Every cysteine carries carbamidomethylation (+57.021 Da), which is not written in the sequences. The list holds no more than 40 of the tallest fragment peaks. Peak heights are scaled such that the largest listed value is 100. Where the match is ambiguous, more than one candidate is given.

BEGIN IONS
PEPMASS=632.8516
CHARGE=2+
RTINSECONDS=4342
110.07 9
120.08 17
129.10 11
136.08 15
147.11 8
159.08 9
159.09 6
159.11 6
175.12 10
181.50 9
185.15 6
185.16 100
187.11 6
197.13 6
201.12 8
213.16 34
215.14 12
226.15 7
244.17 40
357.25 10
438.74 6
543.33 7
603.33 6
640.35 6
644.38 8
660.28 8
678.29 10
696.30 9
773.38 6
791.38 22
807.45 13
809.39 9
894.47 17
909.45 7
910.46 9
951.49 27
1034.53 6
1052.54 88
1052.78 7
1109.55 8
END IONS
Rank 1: LVTGSYTWLPK [99%]
Modifications: none
Theoretical neutral mass: 1263.6863 Da
Mass error: +1.8 ppm
Intensity explained: 69%
Bonds covered: 9 of 10
Precursor neutral mass: 1263.689 Da
Residues whose order the peaks leave open: L1-V2
Identified fragments: y1 147.11, y2 244.17, y3 357.25, y4 543.33, y5 644.38, y6 807.45, y7 894.47, y8 951.49, y9 1052.54, b2 213.16, y1-H2O 129.10, y2-H2O 226.15, y7-H2O++ 438.74, y9-H2O 1034.53, a2 185.16, int(TG) 159.08, int(VT) 201.12, imm(Y) 136.08, imm(W) 159.09

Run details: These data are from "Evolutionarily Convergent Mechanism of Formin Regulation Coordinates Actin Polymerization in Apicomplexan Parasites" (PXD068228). Source organism: Toxoplasma gondii ME49. The study asks how formin 1 (FRM1) in Toxoplasma gondii is positioned at the parasite apex and regulated during the switch from intracellular replication to motility. Proteins bound to beads, likely co-purifying with FRM1, were identified by mass spectrometry; this revealed a complex with a protein methyltransferase. Digestion protease: trypsin. Analysis was carried out on Orbitrap Eclipse.